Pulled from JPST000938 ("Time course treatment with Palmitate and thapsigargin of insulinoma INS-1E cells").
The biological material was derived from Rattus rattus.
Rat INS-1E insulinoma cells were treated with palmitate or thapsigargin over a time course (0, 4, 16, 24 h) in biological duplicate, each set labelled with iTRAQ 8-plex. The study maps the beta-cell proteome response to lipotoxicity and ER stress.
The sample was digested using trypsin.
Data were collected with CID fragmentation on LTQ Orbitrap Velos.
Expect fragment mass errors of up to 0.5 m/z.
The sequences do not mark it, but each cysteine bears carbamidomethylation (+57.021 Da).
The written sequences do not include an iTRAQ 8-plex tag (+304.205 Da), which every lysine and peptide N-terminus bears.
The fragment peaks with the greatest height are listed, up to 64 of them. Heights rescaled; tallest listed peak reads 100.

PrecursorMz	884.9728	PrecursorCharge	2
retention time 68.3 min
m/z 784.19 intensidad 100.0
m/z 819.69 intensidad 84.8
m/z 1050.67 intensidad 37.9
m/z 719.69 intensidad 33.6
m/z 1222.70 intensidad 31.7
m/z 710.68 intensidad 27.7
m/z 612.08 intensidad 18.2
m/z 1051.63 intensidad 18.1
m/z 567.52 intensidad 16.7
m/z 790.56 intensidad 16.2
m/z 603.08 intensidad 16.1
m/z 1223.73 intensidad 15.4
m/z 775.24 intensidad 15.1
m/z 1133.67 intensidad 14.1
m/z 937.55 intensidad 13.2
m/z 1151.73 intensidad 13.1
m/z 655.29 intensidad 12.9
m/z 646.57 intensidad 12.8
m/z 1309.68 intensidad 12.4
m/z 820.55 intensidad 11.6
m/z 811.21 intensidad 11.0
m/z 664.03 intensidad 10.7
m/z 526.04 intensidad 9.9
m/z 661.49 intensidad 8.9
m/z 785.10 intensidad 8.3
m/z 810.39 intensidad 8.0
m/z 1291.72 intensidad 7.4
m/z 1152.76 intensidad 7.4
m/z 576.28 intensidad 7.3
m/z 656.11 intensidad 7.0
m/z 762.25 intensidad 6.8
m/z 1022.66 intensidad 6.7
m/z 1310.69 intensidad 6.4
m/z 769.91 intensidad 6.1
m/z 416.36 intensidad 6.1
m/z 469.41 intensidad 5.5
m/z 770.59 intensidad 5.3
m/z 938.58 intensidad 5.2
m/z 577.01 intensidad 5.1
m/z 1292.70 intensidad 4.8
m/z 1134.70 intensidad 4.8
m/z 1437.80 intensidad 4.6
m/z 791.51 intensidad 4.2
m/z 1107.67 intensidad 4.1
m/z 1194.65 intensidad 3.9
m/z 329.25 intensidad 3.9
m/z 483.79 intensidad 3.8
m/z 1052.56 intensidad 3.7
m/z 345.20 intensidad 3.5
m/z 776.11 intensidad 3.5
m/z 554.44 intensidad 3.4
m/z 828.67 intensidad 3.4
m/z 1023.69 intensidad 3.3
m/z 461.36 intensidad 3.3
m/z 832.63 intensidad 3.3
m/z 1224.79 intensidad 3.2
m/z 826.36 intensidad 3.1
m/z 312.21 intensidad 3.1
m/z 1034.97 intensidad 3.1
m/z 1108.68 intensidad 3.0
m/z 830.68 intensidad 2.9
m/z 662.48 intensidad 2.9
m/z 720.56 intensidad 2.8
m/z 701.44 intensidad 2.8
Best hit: RAEEFLTASQEAL
Estimated confidence: 0.99
Elemental formula: C70[13C]7H125N20[15N]O26; Calculated mass: 1767.9310 Da; Explained intensity: 68%; Order not fixed by the main ion series: A2-E3
Matched peaks: 832.63 -> y8; 461.36 -> b1; 661.49 -> b3; 790.56 -> b4; 937.55 -> b5; 1050.67 -> b6; 526.04 -> b6++; 1151.73 -> b7; 1222.70 -> b8; 612.08 -> b8++; 1309.68 -> b9; 1437.80 -> b10; 719.69 -> b10++; 784.19 -> b11++; 819.69 -> b12++; 701.44 -> y7-H2O; 1133.67 -> b7-H2O; 567.52 -> b7-H2O++; 603.08 -> b8-H2O++; 1022.66 -> a6; 662.48 -> b3 isotope; 791.51 -> b4 isotope; 938.58 -> b5 isotope; 1051.63 -> b6 isotope; 1152.76 -> b7 isotope; 1223.73 -> b8 isotope; 1310.69 -> b9 isotope